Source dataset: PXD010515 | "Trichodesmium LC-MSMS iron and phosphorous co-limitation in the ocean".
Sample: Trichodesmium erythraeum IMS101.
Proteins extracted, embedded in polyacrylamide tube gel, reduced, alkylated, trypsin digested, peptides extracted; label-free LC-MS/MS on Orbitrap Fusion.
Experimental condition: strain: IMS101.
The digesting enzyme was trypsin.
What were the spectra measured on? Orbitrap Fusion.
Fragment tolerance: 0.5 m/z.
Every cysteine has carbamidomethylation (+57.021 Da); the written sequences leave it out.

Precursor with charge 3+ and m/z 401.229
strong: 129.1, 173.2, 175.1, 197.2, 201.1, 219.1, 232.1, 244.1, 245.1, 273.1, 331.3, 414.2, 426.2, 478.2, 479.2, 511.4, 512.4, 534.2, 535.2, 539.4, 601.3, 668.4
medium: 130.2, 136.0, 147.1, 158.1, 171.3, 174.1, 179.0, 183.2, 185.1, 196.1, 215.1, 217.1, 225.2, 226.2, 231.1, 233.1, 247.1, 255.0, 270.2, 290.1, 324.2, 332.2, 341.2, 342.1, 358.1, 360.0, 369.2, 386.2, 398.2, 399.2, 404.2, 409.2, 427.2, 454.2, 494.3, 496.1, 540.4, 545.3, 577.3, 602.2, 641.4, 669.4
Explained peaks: 175.1 -> y1+ +R, 290.1 -> y2+ +D, 534.2 -> y4+ +ML, 369.2 -> b3+ +RLV, 185.1 -> b3++, 426.2 -> b4+ +G, 539.4 -> b5+ +L, 668.4 -> b6+ +E, 386.2 -> y3-NH3+, 409.2 -> b4-NH3+, 129.1 -> a1+, 270.2 -> b2+ or b5++, 427.2 -> b4+ iso1, 540.4 -> b5+ iso1, 669.4 -> b6+ iso1
Matches:
  RLVGLEMLDR - 0.98
Monoisotopic mass: 1200.6649 Da
Bonds covered: 6 of 9
Stretches of unproven order: R1-V3, M7-L8